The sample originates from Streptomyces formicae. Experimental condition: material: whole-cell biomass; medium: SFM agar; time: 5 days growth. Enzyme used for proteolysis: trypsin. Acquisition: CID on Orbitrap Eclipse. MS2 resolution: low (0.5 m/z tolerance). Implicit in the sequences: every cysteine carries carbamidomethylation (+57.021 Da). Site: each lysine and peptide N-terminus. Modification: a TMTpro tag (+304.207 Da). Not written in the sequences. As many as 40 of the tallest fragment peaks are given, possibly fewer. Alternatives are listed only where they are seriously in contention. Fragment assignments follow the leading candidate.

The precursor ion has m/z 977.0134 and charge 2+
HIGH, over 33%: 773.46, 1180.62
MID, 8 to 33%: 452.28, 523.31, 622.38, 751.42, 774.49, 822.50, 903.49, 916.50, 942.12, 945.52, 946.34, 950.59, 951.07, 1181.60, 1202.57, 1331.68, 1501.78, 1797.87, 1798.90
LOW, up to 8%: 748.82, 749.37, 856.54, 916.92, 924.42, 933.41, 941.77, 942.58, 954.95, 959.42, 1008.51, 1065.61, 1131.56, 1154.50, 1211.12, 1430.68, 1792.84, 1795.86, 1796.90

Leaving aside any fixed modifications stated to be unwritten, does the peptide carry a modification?
No, none to report.

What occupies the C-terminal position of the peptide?
Arginine [R].

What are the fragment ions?
773.46  y(6)
945.52  y(8) +GD
1131.56  y(9) +W
1202.57  y(10) +A
1331.68  y(11) +E
1430.68  y(12) +V
1501.78  y(13) +A
452.28  b(1) +F
523.31  b(2) +A
622.38  b(3) +V
751.42  b(4) +E
822.50  b(5) +A
1008.51  b(6) +W
1065.61  b(7) +G
1180.62  b(8) +D
774.49  y(6) iso1
1181.60  b(8) iso1

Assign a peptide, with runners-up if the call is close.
{"FAVEAWGDPLTTWR": "99%"}

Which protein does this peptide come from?
Alpha-1,4-glucan:maltose-1-phosphate maltosyltransferase (glgE, A0A291QGE6), residues 92 to 105.